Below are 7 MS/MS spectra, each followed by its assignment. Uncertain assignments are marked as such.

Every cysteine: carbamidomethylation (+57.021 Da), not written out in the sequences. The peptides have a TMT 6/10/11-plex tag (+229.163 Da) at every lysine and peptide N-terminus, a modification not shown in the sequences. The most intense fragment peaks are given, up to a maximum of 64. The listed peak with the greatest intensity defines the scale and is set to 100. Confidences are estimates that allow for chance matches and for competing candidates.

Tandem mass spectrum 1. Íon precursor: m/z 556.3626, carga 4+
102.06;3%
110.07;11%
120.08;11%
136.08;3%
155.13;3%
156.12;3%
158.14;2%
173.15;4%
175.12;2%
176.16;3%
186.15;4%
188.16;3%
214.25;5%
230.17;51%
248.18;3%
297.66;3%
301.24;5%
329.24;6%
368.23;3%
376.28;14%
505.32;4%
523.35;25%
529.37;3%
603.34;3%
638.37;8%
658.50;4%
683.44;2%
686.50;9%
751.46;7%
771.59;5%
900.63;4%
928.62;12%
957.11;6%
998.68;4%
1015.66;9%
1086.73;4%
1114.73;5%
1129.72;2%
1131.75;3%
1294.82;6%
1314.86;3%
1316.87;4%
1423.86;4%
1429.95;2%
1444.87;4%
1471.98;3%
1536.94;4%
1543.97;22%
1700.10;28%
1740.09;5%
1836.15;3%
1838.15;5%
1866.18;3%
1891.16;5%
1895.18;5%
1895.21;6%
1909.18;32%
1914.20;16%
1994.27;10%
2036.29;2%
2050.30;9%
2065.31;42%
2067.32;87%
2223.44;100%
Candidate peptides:
  VKIESVKLDFK (secure)
Matched peaks: 102.06 -> Imm-E | 120.08 -> Imm-F | 230.17 -> cleaved tag | 301.24 -> a1 | 329.24 -> b1 | 376.28 -> y1 | 523.35 -> y2 | 638.37 -> y3 | 658.50 -> a2 | 686.50 -> b2 | 751.46 -> y4 | 771.59 -> a3 | 900.63 -> a4 | 928.62 -> b4 | 1015.66 -> b5 | 1086.73 -> a6 | 1114.73 -> b6 | 1294.82 -> y7 | 1423.86 -> y8 | 1471.98 -> b7 | 1536.94 -> y9 | 1700.10 -> b9

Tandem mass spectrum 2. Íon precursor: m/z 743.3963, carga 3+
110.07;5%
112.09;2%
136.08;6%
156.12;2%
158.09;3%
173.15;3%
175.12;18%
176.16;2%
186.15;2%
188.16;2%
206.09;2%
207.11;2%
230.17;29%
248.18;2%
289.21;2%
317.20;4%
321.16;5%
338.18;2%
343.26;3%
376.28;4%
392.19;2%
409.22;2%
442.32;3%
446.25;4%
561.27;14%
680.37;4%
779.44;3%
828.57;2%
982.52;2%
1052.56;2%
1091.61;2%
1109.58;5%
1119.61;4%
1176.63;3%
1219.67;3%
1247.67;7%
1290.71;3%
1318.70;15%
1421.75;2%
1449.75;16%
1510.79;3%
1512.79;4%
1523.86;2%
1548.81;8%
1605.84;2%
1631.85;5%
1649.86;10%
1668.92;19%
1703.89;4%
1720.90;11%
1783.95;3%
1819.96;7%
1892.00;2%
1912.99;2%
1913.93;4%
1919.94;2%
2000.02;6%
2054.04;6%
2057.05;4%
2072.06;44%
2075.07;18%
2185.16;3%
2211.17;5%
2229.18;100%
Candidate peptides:
  SEDGSGKGAAMVTAVAYR (secure)
Matched peaks: 112.09 -> Imm-R-NH3 | 136.08 -> Imm-Y | 158.09 -> y1-NH3 | 175.12 -> y1 | 230.17 -> cleaved tag | 289.21 -> a1 | 317.20 -> b1 | 321.16 -> y2-NH3 | 338.18 -> y2 | 392.19 -> y3-NH3 | 409.22 -> y3 | 446.25 -> b2 | 561.27 -> b3 | 680.37 -> y6 | 779.44 -> y7 | 1052.56 -> y10 | 1091.61 -> a7 | 1109.58 -> y11 | 1119.61 -> b7 | 1176.63 -> b8 | 1219.67 -> a9 | 1247.67 -> b9 | 1290.71 -> a10 | 1318.70 -> b10 | 1421.75 -> a11 | 1449.75 -> b11 | 1523.86 -> y13 | 1548.81 -> b12 | 1631.85 -> b13-H2O | 1649.86 -> b13 | 1720.90 -> b14 | 1819.96 -> b15

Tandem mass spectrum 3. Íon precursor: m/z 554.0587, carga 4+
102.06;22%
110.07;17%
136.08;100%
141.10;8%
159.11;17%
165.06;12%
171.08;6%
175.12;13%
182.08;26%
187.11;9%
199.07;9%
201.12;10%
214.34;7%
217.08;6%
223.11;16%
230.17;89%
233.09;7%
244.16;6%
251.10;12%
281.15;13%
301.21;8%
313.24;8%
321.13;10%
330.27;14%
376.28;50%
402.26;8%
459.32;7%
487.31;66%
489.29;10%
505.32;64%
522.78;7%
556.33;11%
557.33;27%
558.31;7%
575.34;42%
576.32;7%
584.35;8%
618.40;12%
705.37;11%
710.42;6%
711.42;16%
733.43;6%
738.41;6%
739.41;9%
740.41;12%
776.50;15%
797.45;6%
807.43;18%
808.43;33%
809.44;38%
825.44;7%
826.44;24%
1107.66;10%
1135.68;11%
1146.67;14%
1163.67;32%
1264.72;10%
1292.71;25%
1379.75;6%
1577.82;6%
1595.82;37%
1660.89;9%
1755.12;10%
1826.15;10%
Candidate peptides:
  ATSSETKESTDIEK (secure)
Matched peaks: 102.06 -> Imm-E | 230.17 -> cleaved tag | 244.16 -> y2-H2O^2 | 301.21 -> b1 | 376.28 -> y1 | 402.26 -> b2 | 487.31 -> y2-H2O | 489.29 -> b3 | 505.32 -> y2 | 558.31 -> b4-H2O | 576.32 -> b4 | 618.40 -> y3 | 705.37 -> b5 | 733.43 -> y4 | 738.41 -> precursor^3 | 1135.68 -> a7 | 1163.67 -> b7 | 1264.72 -> a8 | 1292.71 -> b8 | 1379.75 -> b9 | 1577.82 -> b11-H2O | 1595.82 -> b11

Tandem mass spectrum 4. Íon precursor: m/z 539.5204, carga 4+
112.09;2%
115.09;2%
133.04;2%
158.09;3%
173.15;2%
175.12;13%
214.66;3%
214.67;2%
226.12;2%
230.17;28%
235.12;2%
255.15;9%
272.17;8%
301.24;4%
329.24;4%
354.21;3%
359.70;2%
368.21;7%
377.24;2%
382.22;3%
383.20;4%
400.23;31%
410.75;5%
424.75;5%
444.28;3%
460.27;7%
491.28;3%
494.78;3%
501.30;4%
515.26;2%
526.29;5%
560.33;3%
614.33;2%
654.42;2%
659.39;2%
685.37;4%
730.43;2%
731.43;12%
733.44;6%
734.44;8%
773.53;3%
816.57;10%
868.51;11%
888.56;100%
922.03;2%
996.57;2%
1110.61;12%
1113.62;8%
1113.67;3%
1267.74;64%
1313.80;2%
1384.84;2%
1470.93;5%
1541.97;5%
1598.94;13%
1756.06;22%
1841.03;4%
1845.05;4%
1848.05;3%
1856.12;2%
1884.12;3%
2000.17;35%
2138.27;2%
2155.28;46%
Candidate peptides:
  FNCPTKSTNM(+15.99)MGHR (outside chance)
  FNCPTKSTNMM(+15.99)GHR (outside chance)
  FGAGCGMGFGDGRGVGLGPR picked at isotope +1 (outside chance)
Matched peaks for the first candidate: 112.09 -> Imm-R-NH3 | 133.04 -> Imm-C(cam) | 158.09 -> y1-NH3 | 175.12 -> y1 | 230.17 -> cleaved tag | 377.24 -> b1 | 491.28 -> b2

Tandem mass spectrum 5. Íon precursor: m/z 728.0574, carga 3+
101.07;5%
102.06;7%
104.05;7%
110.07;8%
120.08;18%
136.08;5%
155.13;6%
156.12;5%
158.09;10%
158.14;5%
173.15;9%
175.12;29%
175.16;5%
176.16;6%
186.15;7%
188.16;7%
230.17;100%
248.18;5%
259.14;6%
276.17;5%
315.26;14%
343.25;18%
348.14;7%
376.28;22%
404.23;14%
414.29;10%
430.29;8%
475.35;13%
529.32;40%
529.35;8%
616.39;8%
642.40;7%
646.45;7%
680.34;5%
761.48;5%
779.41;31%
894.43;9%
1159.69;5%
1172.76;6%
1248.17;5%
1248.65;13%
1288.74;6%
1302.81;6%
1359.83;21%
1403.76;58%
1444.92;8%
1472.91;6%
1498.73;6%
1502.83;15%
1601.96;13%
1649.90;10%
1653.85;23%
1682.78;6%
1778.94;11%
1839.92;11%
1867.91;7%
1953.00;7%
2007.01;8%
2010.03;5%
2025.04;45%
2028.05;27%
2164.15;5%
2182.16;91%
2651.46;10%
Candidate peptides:
  LADICKEDVFEQTR (secure)
Matched peaks: 101.07 -> Imm-Q | 102.06 -> Imm-E | 120.08 -> Imm-F | 158.09 -> y1-NH3 | 175.12 -> y1 | 230.17 -> cleaved tag | 259.14 -> y2-NH3 | 276.17 -> y2 | 315.26 -> a1 | 343.25 -> b1 | 404.23 -> y3 | 414.29 -> b2 | 529.32 -> b3 | 642.40 -> b4 | 680.34 -> y5 | 779.41 -> y6 | 894.43 -> y7 | 1159.69 -> b6 | 1288.74 -> b7 | 1403.76 -> b8 | 1502.83 -> b9 | 1649.90 -> b10 | 1653.85 -> y11 | 1778.94 -> b11 | 1839.92 -> y13 | 2182.16 -> precursor

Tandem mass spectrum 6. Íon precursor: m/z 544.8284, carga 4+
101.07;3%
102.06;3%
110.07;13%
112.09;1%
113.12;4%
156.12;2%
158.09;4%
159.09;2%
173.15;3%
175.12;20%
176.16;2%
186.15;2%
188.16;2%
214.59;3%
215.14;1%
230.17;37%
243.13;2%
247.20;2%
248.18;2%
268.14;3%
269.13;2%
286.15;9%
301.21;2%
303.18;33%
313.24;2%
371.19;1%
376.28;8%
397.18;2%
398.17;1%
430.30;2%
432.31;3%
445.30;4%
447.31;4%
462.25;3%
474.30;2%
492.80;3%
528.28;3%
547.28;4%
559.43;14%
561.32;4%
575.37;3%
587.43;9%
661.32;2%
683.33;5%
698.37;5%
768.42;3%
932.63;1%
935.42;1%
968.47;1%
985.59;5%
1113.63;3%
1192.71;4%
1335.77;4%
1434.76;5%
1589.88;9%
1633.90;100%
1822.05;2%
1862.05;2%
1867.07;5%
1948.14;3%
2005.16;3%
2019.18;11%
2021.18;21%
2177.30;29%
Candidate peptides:
  KPNADEMKQAK (probable)
Matched peaks: 101.07 -> Imm-Q | 102.06 -> Imm-E | 230.17 -> cleaved tag | 376.28 -> y1 | 447.31 -> y2 | 492.80 -> b5^2 | 559.43 -> a1 | 575.37 -> y3 | 587.43 -> b1 | 932.63 -> y4 | 1113.63 -> b6 | 1192.71 -> y6 | 1589.88 -> y10

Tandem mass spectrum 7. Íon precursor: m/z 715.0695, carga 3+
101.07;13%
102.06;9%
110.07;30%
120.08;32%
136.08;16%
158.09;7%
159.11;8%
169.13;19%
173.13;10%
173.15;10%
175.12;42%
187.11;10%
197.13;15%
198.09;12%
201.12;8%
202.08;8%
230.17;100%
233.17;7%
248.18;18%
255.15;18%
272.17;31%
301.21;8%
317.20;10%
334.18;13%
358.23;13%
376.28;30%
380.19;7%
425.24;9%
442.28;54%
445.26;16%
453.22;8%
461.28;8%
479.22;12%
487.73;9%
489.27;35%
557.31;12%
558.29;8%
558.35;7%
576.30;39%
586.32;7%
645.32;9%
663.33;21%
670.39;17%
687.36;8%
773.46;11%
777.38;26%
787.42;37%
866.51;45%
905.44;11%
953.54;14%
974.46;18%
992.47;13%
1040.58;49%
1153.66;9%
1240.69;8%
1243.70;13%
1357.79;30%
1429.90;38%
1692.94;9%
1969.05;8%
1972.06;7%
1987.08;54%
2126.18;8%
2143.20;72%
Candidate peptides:
  SQLNDISSFKNIYR (secure)
Matched peaks: 101.07 -> Imm-Q | 120.08 -> Imm-F | 136.08 -> Imm-Y | 158.09 -> y1-NH3 | 175.12 -> y1 | 230.17 -> cleaved tag | 317.20 -> b1 | 445.26 -> b2 | 558.35 -> b3 | 670.39 -> y9-NH3^2 | 787.42 -> b5 | 1243.70 -> y8 | 1692.94 -> b11 | 2143.20 -> precursor

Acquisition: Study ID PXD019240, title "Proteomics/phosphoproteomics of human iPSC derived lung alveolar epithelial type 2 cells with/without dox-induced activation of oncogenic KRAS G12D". Organism: Homo sapiens. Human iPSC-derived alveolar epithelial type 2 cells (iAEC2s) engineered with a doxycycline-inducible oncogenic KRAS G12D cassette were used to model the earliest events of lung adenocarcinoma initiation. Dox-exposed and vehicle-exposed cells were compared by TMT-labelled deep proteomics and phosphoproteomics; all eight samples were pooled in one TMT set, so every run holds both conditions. Proteins were proteolysed with trypsin. Measured on Q Exactive HF-X. The peak lists were processed by MaxQuant, which moves fragments of known charge to their 1+ m/z.